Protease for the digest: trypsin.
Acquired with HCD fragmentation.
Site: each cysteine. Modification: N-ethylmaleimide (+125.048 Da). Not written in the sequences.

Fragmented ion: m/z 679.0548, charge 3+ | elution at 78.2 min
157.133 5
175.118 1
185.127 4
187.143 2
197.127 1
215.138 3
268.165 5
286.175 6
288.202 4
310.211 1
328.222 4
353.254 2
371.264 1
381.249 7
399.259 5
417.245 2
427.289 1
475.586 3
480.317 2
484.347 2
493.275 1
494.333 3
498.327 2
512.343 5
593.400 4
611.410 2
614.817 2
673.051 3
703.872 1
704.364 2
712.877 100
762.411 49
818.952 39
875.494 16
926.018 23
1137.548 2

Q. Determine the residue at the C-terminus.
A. Residue: arginine (R).

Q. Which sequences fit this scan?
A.
  ALTLLVPVGGELPSRDEIR | 99%

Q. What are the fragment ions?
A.
m/z 175.118: y1
m/z 288.202: y2
m/z 417.245: y3
m/z 493.275: y8++
m/z 614.817: y11++
m/z 712.877: y13++
m/z 762.411: y14++
m/z 818.952: y15++
m/z 875.494: y16++
m/z 926.018: y17++
m/z 185.127: b2
m/z 286.175: b3
m/z 399.259: b4
m/z 512.343: b5
m/z 611.410: b6
m/z 703.872: y13-H2O++
m/z 704.364: y13-NH3++
m/z 268.165: b3-H2O
m/z 381.249: b4-H2O
m/z 494.333: b5-H2O
m/z 593.400: b6-H2O
m/z 157.133: a2
m/z 371.264: a4
m/z 484.347: a5
m/z 673.051: precursor-H2O+++
m/z 187.143: int LT-CO
m/z 197.127: int VP
m/z 215.138: int LT
m/z 310.211: int LVP
m/z 328.222: int LTL
m/z 427.289: int TLLV

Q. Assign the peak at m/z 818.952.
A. The ion y15++ accounts for m/z 818.952: the last 15 residues (LVPVGGELPSRDEIR), charge 2+.

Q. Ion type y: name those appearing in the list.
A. y1, y2, y3, y8, y11, y13, y14, y15, y16 and y17.